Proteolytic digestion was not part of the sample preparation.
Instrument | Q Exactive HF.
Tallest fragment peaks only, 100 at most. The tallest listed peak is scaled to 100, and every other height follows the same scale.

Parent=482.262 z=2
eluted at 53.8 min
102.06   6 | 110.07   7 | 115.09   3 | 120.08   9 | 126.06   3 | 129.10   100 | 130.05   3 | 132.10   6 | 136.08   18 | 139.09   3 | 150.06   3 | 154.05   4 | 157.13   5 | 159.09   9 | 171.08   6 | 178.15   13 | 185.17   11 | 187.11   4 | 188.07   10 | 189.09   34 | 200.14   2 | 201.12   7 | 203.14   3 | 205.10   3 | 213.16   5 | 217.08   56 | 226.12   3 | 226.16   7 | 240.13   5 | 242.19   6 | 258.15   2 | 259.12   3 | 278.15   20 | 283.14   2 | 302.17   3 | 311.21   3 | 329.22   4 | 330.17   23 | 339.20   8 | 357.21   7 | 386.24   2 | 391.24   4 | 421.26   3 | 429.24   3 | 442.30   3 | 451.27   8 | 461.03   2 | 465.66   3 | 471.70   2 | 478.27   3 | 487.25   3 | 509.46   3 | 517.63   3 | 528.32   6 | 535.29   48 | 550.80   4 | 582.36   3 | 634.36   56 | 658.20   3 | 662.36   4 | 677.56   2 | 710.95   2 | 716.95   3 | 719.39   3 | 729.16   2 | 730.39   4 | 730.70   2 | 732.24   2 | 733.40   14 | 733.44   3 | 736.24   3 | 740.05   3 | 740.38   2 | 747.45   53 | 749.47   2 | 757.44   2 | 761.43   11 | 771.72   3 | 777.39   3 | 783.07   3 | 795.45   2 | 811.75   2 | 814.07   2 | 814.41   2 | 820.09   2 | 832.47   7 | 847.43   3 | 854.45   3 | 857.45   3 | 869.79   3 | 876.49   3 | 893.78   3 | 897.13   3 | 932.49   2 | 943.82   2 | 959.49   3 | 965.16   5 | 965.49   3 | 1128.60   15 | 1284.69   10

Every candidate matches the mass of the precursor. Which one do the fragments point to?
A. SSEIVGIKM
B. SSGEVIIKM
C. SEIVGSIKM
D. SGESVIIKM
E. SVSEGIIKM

C fits best. b and y ions matched: 4 for A, 4 for B, 11 for C, 4 for D and 5 for E.

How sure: 0.99
Assigned peaks:
150.06	y1
278.15	y2
391.24	y3
478.27	y4
535.29	y5
634.36	y6
747.45	y7
876.49	y8
217.08	b2
330.17	b3
429.24	b4
189.09	a2
302.17	a3
240.13	internal-GSI-H2O
258.15	internal-GSI
311.21	internal-SIK-H2O
329.22	internal-SIK
357.21	internal-IVGS
386.24	internal-GSIK
102.06	imm E